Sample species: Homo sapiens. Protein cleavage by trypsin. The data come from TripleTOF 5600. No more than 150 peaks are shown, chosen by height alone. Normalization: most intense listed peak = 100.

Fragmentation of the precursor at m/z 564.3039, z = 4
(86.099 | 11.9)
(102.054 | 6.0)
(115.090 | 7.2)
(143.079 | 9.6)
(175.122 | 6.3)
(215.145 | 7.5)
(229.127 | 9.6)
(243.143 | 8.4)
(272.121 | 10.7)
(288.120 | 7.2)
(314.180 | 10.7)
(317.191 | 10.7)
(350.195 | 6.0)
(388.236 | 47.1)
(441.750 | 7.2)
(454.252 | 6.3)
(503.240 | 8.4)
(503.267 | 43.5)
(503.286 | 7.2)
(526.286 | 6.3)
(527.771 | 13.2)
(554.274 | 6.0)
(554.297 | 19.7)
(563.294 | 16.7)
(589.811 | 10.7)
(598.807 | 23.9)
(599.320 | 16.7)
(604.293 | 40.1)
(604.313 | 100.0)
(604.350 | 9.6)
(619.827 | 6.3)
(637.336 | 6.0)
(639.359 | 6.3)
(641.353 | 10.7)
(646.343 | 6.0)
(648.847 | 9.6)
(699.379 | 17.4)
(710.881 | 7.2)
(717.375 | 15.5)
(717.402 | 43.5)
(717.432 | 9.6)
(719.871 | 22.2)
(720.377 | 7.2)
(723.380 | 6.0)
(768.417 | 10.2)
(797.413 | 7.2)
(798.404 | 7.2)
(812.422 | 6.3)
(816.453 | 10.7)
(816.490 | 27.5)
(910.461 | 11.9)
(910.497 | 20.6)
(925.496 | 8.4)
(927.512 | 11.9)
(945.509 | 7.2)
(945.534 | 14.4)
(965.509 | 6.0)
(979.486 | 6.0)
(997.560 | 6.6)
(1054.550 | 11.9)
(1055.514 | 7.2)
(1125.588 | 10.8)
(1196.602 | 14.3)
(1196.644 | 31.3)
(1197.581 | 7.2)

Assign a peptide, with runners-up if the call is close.
AAELFHQLSQALEVLTDAAAR 0.99

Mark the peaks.
y1 +R = 175.122; y3 +AA = 317.191; y4 +A = 388.236; y5 +D = 503.267; y6 +T = 604.313; y7 +L = 717.402; y8 +V = 816.453; y9 +E = 945.509; b2 +AA = 143.079; b3 +E = 272.121; b8 = 910.461; b10 +SQ = 1125.588; b11 +A = 1196.602; b11++ = 598.807; b13++ +LE = 719.871; y2-NH3 = 229.127; y7-H2O = 699.379; y7-H2O++ = 350.195; b9-H2O = 979.486; b10-H2O++ = 554.274; b11-H2O++ = 589.811; b12-H2O++ = 646.343; internal TDA = 288.120; immonium L/I = 86.099; immonium E = 102.054; b13++ isotope = 720.377

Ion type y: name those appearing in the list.
y1, y3, y4, y5, y6, y7, y8 and y9.